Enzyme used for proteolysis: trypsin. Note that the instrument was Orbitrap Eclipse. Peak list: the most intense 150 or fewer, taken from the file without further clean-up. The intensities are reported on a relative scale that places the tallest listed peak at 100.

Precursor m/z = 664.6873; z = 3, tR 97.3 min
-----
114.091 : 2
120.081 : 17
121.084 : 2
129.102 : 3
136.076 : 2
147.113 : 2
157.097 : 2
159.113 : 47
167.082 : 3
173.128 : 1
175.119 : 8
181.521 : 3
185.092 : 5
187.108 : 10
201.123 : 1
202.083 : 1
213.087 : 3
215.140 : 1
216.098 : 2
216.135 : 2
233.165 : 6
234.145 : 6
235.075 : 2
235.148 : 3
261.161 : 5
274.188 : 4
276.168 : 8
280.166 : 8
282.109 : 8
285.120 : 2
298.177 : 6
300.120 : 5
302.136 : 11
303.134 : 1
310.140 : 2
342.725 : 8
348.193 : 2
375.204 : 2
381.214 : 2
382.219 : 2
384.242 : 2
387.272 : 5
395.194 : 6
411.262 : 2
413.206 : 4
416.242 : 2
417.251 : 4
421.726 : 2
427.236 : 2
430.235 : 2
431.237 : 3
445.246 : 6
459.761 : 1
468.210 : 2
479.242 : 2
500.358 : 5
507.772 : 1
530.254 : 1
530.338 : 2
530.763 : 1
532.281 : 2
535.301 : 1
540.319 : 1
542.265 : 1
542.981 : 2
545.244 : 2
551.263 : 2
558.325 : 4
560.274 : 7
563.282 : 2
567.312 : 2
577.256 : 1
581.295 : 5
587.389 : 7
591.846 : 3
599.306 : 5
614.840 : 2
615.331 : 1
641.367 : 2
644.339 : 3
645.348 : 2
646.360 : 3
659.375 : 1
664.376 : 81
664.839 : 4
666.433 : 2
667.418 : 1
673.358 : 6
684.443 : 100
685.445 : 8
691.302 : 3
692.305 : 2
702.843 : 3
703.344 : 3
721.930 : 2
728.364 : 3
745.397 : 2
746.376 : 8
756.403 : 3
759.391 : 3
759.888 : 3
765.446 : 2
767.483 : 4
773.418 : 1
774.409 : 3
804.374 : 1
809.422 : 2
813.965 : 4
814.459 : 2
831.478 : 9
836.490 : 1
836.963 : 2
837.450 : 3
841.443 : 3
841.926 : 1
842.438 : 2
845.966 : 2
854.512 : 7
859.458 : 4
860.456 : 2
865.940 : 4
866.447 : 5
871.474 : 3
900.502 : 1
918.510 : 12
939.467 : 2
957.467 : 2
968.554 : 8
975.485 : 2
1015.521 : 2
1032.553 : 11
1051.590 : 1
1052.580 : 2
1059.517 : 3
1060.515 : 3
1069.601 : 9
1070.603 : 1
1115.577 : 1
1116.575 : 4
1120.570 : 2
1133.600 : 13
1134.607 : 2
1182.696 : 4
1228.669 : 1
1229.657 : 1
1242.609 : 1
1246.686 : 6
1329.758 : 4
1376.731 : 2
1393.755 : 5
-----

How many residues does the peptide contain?
Residue count: 18.

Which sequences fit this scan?
SVDPSLFLTNSM[+15.9949]PSLLVR (99%)

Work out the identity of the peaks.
[(175.119, "y1"), (274.188, "y2"), (387.272, "y3"), (500.358, "y4"), (587.389, "y5"), (684.443, "y6"), (342.725, "y6 2+"), (831.478, "y7"), (416.242, "y7 2+"), (918.510, "y8"), (459.761, "y8 2+"), (1032.553, "y9"), (1133.600, "y10"), (1246.686, "y11"), (1393.755, "y12"), (845.966, "y15 2+"), (187.108, "b2"), (302.136, "b3"), (599.306, "b6"), (746.376, "b7"), (859.458, "b8"), (666.433, "y6-H2O"), (667.418, "y6-NH3"), (767.483, "y7-CH4SO"), (384.242, "y7-CH4SO 2+"), (854.512, "y8-CH4SO"), (900.502, "y8-H2O"), (968.554, "y9-CH4SO"), (1015.521, "y9-NH3"), (507.772, "y9-H2O 2+"), (1069.601, "y10-CH4SO"), (1116.575, "y10-NH3"), (1228.669, "y11-H2O"), (1229.657, "y11-NH3"), (614.840, "y11-H2O 2+"), (615.331, "y11-NH3 2+"), (1329.758, "y12-CH4SO"), (1376.731, "y12-NH3"), (813.965, "y15-CH4SO 2+"), (836.963, "y15-H2O 2+"), (837.450, "y15-NH3 2+"), (468.210, "b5-H2O"), (581.295, "b6-H2O"), (728.364, "b7-H2O"), (841.443, "b8-H2O"), (159.113, "a2"), (157.097, "int. PS-CO"), (167.082, "int. PS-H2O"), (173.128, "int. SL-CO"), (185.092, "int. PS"), (201.123, "int. SL"), (202.083, "int. NS"), (213.087, "int. DP"), (215.140, "int. LT"), (216.098, "int. TN"), (233.165, "int. LF-CO"), (235.075, "int. SM[+15.9949]"), (261.161, "int. LF"), (280.166, "int. PSL-H2O"), (282.109, "int. DPS-H2O"), (298.177, "int. PSL"), (300.120, "int. DPS"), (348.193, "int. SLF"), (411.262, "int. PSLL"), (413.206, "int. DPSL"), (445.246, "int. PSLF"), (659.375, "int. PSLFLT"), (120.081, "imm F"), (121.084, "imm F 13C"), (685.445, "y6 13C"), (860.456, "b8 13C"), (1070.603, "y10-CH4SO 13C"), (1134.607, "y10 13C")]

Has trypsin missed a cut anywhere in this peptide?
No.